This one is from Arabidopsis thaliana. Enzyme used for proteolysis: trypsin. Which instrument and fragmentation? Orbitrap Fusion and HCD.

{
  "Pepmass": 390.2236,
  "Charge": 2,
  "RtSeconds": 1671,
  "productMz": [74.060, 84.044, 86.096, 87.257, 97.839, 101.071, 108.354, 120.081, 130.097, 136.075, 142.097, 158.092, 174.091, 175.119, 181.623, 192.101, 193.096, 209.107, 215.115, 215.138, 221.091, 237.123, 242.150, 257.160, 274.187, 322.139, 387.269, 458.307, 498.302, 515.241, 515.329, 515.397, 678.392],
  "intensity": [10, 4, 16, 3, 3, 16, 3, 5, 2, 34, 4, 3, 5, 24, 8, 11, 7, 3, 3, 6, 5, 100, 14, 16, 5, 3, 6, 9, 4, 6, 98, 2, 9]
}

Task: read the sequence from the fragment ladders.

Precursor m/z 390.2236 at 2+ works out to 778.433 Da neutral mass.

y series, C-terminal residue first, counted from water plus a proton (19.018):
y1 175.119: +156.101 = R
y2 274.187: +99.068 = V
y3 387.269: +113.082 = L/I
y4 458.307: +71.038 = A
y5 515.329: +57.022 = G
y6 678.392: +163.063 = Y
Delta mass, final y ion to intact peptide (MH+): 101.05 = T

The peptide that matches is TYGAIVR, with a calculated mass of 778.434 Da. Note that the steps do not separate L from I.

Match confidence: almost certain
Peaks accounted for: y1 (175.119), y2 (274.187), y3 (387.269), y4 (458.307), y5 (515.329), y6 (678.392), b3 (322.139), y1-NH3 (158.092), y2-NH3 (257.160), y5-NH3 (498.302), a1 (74.060), a2 (237.123), internal YG-CO (193.096), internal YG (221.091), internal GAI (242.150), imm(L/I) (86.096), imm(Y) (136.075)